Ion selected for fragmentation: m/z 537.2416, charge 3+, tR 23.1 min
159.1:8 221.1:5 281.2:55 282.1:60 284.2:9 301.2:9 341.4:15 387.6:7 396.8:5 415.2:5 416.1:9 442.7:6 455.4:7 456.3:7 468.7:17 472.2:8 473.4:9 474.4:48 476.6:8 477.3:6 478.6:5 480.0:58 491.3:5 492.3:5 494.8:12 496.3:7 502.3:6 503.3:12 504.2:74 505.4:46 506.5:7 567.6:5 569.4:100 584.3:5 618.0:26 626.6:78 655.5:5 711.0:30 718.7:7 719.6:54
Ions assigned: y11^2 569.4, y12^2 626.6, y13^3 480.0, y13^2 719.6, y3 341.4, b4 473.4, b6^2 301.2, immonium W 159.1, y6 655.5, y7^2 396.8
Best candidate: GDWNGAGC(cam)HTNVSTK(+6)
P(correct): 99%
Close rivals: none
Mods: carbamidomethylation on C8 and a heavy SILAC label on K15; Formula: C59[13C]6H98N22O24S; Calculated monoisotopic mass: 1608.7046 Da; Precursor error: -1.0 ppm; Protein: Glutamine synthetase (GLN1, P32288); Residues: 242-256; Measured neutral mass: 1608.703 Da; Order not fixed by the main ion series: G1-D2, G5-A6, G7-C8, T10-V12, S13-K15

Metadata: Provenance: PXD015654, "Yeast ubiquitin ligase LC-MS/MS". Sample species: Saccharomyces cerevisiae. Experimental condition: material: cells; medium: synthetic complete medium (SILAC light/heavy); time: early logarithmic phase. Proteolytic enzyme: trypsin. For these measurements the instrument was LTQ Orbitrap Velos and fragmentation was done by CID. The fragment scans are low resolution (about ±0.5 m/z).